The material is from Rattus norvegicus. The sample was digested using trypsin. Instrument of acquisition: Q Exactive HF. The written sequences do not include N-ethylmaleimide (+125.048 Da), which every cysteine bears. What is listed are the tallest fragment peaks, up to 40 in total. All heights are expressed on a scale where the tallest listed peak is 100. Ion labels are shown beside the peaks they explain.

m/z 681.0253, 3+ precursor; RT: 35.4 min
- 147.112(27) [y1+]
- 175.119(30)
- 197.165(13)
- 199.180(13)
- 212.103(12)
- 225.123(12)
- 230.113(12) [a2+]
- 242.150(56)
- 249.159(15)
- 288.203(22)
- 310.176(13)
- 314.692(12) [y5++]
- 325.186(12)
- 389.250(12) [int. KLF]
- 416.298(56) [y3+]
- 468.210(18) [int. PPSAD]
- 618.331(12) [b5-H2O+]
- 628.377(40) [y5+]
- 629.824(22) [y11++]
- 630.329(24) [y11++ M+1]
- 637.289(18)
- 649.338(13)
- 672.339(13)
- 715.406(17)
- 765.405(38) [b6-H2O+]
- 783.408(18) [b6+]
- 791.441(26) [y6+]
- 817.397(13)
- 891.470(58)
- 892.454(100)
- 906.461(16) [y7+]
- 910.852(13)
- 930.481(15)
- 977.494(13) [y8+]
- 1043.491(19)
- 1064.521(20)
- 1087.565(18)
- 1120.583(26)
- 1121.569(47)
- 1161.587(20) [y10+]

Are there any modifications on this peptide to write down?
No modifications to list.

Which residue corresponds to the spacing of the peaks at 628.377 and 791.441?
Gap 163.064: tyrosine (Y), residue mass 163.063.

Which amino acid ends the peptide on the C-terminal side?
Residue: lysine (K).

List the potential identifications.
EQHKLFPPSADYPDLRK
Reliability: 0.90